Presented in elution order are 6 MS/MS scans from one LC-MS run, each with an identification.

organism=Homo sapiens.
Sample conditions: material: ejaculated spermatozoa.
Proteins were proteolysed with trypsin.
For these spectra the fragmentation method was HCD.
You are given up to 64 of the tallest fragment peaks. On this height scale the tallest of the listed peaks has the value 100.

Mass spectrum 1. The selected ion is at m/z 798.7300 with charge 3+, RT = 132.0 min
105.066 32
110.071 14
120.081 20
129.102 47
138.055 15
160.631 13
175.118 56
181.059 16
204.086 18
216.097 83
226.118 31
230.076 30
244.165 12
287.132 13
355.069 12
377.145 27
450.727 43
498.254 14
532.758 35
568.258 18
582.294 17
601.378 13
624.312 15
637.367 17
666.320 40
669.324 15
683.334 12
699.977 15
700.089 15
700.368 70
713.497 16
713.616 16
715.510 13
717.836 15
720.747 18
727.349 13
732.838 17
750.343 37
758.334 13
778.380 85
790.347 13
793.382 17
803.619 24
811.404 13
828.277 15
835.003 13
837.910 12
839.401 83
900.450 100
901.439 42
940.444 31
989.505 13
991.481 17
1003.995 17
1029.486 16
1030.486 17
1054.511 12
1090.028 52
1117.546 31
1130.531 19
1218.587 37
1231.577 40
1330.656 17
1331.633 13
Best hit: SQATKGEHPQVTTEPC(cam)GPWKR 0.90
Organism: Homo sapiens
Assignments:
105.066 32 unassigned
110.071 14 immonium H
120.081 20 unassigned
129.102 47 unassigned
138.055 15 unassigned
160.631 13 unassigned
175.118 56 y1
181.059 16 unassigned
204.086 18 unassigned
216.097 83 b2
226.118 31 PQ internal
230.076 30 unassigned
244.165 12 unassigned
287.132 13 b3
355.069 12 unassigned
377.145 27 unassigned
450.727 43 y7^2
498.254 14 unassigned
532.758 35 b10^2
568.258 18 unassigned
582.294 17 b11^2
601.378 13 unassigned
624.312 15 b12-NH3^2
637.367 17 unassigned
666.320 40 unassigned
669.324 15 unassigned
683.334 12 b13^2
699.977 15 unassigned
700.089 15 unassigned
700.368 70 unassigned
713.497 16 unassigned
713.616 16 unassigned
715.510 13 unassigned
717.836 15 unassigned
720.747 18 unassigned
727.349 13 unassigned
732.838 17 unassigned
750.343 37 unassigned
758.334 13 unassigned
778.380 85 y13^2
790.347 13 unassigned
793.382 17 unassigned
803.619 24 unassigned
811.404 13 a8
828.277 15 unassigned
835.003 13 unassigned
837.910 12 y14-H2O^2
839.401 83 b8
900.450 100 y7
901.439 42 unassigned
940.444 31 unassigned
989.505 13 unassigned
991.481 17 unassigned
1003.995 17 y17^2
1029.486 16 y8
1030.486 17 y8 13C
1054.511 12 y18^2
1090.028 52 y19^2
1117.546 31 unassigned
1130.531 19 y9
1218.587 37 unassigned
1231.577 40 y10
1330.656 17 y11
1331.633 13 unassigned

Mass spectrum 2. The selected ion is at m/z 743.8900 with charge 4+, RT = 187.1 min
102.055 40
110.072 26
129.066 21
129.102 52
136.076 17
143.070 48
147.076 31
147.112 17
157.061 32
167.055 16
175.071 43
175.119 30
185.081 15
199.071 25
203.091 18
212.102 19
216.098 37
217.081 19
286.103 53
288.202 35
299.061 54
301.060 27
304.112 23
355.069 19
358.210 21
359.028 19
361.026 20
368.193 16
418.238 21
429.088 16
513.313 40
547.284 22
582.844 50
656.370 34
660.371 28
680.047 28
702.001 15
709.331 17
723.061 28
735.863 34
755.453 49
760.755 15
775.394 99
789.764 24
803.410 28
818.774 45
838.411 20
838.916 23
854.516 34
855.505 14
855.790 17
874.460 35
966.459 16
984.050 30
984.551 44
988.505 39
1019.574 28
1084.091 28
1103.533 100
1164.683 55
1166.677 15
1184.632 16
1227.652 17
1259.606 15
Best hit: SSESQSSLEAPRPGPNPSPNVVNKPLQR 0.90
Organism: Homo sapiens
Assignments:
102.055 40 immonium E
110.072 26 unassigned
129.066 21 unassigned
129.102 52 unassigned
136.076 17 unassigned
143.070 48 unassigned
147.076 31 a2
147.112 17 unassigned
157.061 32 b2-H2O
167.055 16 unassigned
175.071 43 b2
175.119 30 y1
185.081 15 unassigned
199.071 25 unassigned
203.091 18 unassigned
212.102 19 unassigned
216.098 37 unassigned
217.081 19 unassigned
286.103 53 b3-H2O
288.202 35 unassigned
299.061 54 unassigned
301.060 27 unassigned
304.112 23 b3
355.069 19 unassigned
358.210 21 unassigned
359.028 19 unassigned
361.026 20 unassigned
368.193 16 unassigned
418.238 21 unassigned
429.088 16 unassigned
513.313 40 y4
547.284 22 unassigned
582.844 50 y10^2
656.370 34 y18^3
660.371 28 unassigned
680.047 28 y19^3
702.001 15 unassigned
709.331 17 unassigned
723.061 28 y20^3
735.863 34 unassigned
755.453 49 y6
760.755 15 y21^3
775.394 99 unassigned
789.764 24 y22^3
803.410 28 unassigned
818.774 45 y23^3
838.411 20 unassigned
838.916 23 unassigned
854.516 34 y7
855.505 14 unassigned
855.790 17 unassigned
874.460 35 unassigned
966.459 16 unassigned
984.050 30 y18^2
984.551 44 y18^2 13C
988.505 39 unassigned
1019.574 28 y19^2
1084.091 28 y20^2
1103.533 100 unassigned
1164.683 55 y10
1166.677 15 unassigned
1184.632 16 unassigned
1227.652 17 y23^2
1259.606 15 unassigned

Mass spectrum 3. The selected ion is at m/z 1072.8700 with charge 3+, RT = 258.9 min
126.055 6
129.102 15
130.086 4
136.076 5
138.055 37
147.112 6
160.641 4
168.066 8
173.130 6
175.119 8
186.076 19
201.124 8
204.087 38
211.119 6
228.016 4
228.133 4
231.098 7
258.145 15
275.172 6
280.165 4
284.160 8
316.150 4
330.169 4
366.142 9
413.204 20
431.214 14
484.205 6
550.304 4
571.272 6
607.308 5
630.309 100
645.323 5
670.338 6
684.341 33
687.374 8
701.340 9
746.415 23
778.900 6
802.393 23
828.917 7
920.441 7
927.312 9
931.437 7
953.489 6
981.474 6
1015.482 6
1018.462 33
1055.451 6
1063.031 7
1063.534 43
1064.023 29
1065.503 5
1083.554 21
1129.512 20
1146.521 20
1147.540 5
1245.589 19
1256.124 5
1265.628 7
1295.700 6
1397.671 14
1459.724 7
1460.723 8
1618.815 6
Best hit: SLTEVTGPPTKLESSQDSLVQSETAPEEQK isolated at M+1 0.90
Organism: Homo sapiens
Assignments:
126.055 6 unassigned
129.102 15 y1-H2O
130.086 4 y1-NH3
136.076 5 unassigned
138.055 37 unassigned
147.112 6 y1
160.641 4 unassigned
168.066 8 unassigned
173.130 6 a2
175.119 8 unassigned
186.076 19 unassigned
201.124 8 b2
204.087 38 unassigned
211.119 6 unassigned
228.016 4 unassigned
228.133 4 VQ internal
231.098 7 TE internal
258.145 15 y2-NH3
275.172 6 y2
280.165 4 unassigned
284.160 8 b3-H2O
316.150 4 DSL internal
330.169 4 unassigned
366.142 9 unassigned
413.204 20 b4-H2O
431.214 14 b4
484.205 6 PEEQ internal
550.304 4 unassigned
571.272 6 unassigned
607.308 5 unassigned
630.309 100 y5
645.323 5 unassigned
670.338 6 b7-H2O
684.341 33 unassigned
687.374 8 unassigned
701.340 9 y6
746.415 23 unassigned
778.900 6 unassigned
802.393 23 y7
828.917 7 unassigned
920.441 7 b18-H2O^2
927.312 9 unassigned
931.437 7 y8
953.489 6 unassigned
981.474 6 unassigned
1015.482 6 unassigned
1018.462 33 y9
1055.451 6 unassigned
1063.031 7 unassigned
1063.534 43 unassigned
1064.023 29 unassigned
1065.503 5 unassigned
1083.554 21 unassigned
1129.512 20 y10-NH3
1146.521 20 y10
1147.540 5 unassigned
1245.589 19 y11
1256.124 5 y23-NH3^2
1265.628 7 unassigned
1295.700 6 unassigned
1397.671 14 b27-H2O^2
1459.724 7 unassigned
1460.723 8 unassigned
1618.815 6 unassigned

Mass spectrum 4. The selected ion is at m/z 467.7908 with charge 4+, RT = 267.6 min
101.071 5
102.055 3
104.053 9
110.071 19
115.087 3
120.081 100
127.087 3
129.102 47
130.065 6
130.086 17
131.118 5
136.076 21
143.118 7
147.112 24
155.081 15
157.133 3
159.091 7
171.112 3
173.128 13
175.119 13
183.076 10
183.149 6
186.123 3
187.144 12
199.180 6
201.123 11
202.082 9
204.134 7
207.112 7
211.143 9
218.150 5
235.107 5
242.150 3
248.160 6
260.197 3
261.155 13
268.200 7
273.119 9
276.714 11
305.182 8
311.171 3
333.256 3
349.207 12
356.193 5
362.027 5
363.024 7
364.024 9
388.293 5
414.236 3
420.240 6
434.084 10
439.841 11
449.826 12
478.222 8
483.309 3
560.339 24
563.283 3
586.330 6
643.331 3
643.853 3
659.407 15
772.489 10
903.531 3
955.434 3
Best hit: KKIPIISNAMLVGDKLK 0.99
Organism: Homo sapiens
Assignments:
101.071 5 unassigned
102.055 3 unassigned
104.053 9 immonium M
110.071 19 unassigned
115.087 3 unassigned
120.081 100 unassigned
127.087 3 unassigned
129.102 47 b2^2
130.065 6 unassigned
130.086 17 y1-NH3
131.118 5 unassigned
136.076 21 unassigned
143.118 7 unassigned
147.112 24 y1
155.081 15 unassigned
157.133 3 unassigned
159.091 7 unassigned
171.112 3 unassigned
173.128 13 unassigned
175.119 13 unassigned
183.076 10 unassigned
183.149 6 unassigned
186.123 3 unassigned
187.144 12 unassigned
199.180 6 unassigned
201.123 11 unassigned
202.082 9 unassigned
204.134 7 unassigned
207.112 7 unassigned
211.143 9 unassigned
218.150 5 unassigned
235.107 5 unassigned
242.150 3 unassigned
248.160 6 unassigned
260.197 3 y2
261.155 13 unassigned
268.200 7 unassigned
273.119 9 SNA internal
276.714 11 unassigned
305.182 8 unassigned
311.171 3 unassigned
333.256 3 unassigned
349.207 12 unassigned
356.193 5 unassigned
362.027 5 unassigned
363.024 7 unassigned
364.024 9 unassigned
388.293 5 y3
414.236 3 GDKL internal
420.240 6 unassigned
434.084 10 unassigned
439.841 11 unassigned
449.826 12 unassigned
478.222 8 unassigned
483.309 3 b9^2
560.339 24 y5
563.283 3 unassigned
586.330 6 unassigned
643.331 3 unassigned
643.853 3 unassigned
659.407 15 y6
772.489 10 y7
903.531 3 y8
955.434 3 unassigned

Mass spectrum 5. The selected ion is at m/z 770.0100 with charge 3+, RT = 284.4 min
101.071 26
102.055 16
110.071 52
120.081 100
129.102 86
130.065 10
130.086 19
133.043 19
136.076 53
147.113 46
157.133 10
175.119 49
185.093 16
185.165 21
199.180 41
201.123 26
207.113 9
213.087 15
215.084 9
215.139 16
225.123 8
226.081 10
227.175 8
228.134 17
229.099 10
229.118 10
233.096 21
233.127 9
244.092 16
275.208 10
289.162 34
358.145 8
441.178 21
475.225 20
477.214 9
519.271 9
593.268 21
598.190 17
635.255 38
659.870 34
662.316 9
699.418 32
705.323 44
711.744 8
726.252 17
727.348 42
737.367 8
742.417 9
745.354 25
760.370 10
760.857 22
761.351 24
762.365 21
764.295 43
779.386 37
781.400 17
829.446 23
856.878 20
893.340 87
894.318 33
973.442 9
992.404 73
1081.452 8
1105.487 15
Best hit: EMENKLPMETLVEEC(cam)GENR 0.99
Organism: Homo sapiens
Assignments:
101.071 26 unassigned
102.055 16 a1
110.071 52 unassigned
120.081 100 unassigned
129.102 86 unassigned
130.065 10 unassigned
130.086 19 unassigned
133.043 19 immonium C(cam)
136.076 53 unassigned
147.113 46 unassigned
157.133 10 unassigned
175.119 49 y1
185.093 16 unassigned
185.165 21 unassigned
199.180 41 unassigned
201.123 26 unassigned
207.113 9 unassigned
213.087 15 unassigned
215.084 9 unassigned
215.139 16 unassigned
225.123 8 unassigned
226.081 10 unassigned
227.175 8 unassigned
228.134 17 unassigned
229.099 10 unassigned
229.118 10 unassigned
233.096 21 a2
233.127 9 unassigned
244.092 16 unassigned
275.208 10 unassigned
289.162 34 y2
358.145 8 PME internal
441.178 21 unassigned
475.225 20 y4
477.214 9 unassigned
519.271 9 unassigned
593.268 21 b10-H2O^2
598.190 17 unassigned
635.255 38 y5
659.870 34 unassigned
662.316 9 unassigned
699.418 32 unassigned
705.323 44 unassigned
711.744 8 unassigned
726.252 17 unassigned
727.348 42 b6-H2O
737.367 8 unassigned
742.417 9 unassigned
745.354 25 b6
760.370 10 unassigned
760.857 22 unassigned
761.351 24 unassigned
762.365 21 unassigned
764.295 43 y6
779.386 37 unassigned
781.400 17 unassigned
829.446 23 unassigned
856.878 20 unassigned
893.340 87 y7
894.318 33 unassigned
973.442 9 b8
992.404 73 y8
1081.452 8 unassigned
1105.487 15 y9

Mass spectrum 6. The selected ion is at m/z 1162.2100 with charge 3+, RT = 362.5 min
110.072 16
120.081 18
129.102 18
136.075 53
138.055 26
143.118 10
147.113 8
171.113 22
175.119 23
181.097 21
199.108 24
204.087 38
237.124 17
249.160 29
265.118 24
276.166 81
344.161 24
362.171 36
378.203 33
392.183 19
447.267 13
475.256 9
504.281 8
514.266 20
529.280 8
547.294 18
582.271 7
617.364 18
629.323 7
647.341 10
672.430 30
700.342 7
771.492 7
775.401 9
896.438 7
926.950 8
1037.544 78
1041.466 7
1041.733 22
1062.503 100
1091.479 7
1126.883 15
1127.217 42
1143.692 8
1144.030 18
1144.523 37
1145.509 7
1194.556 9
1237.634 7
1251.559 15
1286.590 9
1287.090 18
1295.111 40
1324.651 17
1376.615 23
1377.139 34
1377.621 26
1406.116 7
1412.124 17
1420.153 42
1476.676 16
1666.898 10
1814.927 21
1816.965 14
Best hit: GLPTYLSYSNTYPGPASLQYFSGEDLDRDTR isolated at M+1 0.90
Organism: Homo sapiens
Assignments:
110.072 16 unassigned
120.081 18 immonium F
129.102 18 unassigned
136.075 53 immonium Y
138.055 26 unassigned
143.118 10 a2
147.113 8 unassigned
171.113 22 b2
175.119 23 y1
181.097 21 unassigned
199.108 24 unassigned
204.087 38 unassigned
237.124 17 unassigned
249.160 29 unassigned
265.118 24 unassigned
276.166 81 y2
344.161 24 PTY-H2O internal
362.171 36 PTY internal
378.203 33 TYL internal
392.183 19 unassigned
447.267 13 unassigned
475.256 9 LPTY internal
504.281 8 unassigned
514.266 20 b5-H2O
529.280 8 y4-H2O
547.294 18 y4
582.271 7 y10^2
617.364 18 unassigned
629.323 7 unassigned
647.341 10 unassigned
672.430 30 unassigned
700.342 7 unassigned
771.492 7 unassigned
775.401 9 y6
896.438 7 unassigned
926.950 8 unassigned
1037.544 78 unassigned
1041.466 7 unassigned
1041.733 22 unassigned
1062.503 100 y19^2
1091.479 7 unassigned
1126.883 15 unassigned
1127.217 42 unassigned
1143.692 8 unassigned
1144.030 18 y20^2
1144.523 37 y20^2 13C
1145.509 7 y10-H2O
1194.556 9 y21^2
1237.634 7 unassigned
1251.559 15 y22^2
1286.590 9 y23-NH3^2
1287.090 18 y23-NH3^2 13C
1295.111 40 y23^2
1324.651 17 unassigned
1376.615 23 y24^2
1377.139 34 unassigned
1377.621 26 unassigned
1406.116 7 unassigned
1412.124 17 unassigned
1420.153 42 y25^2
1476.676 16 y26^2
1666.898 10 unassigned
1814.927 21 unassigned
1816.965 14 unassigned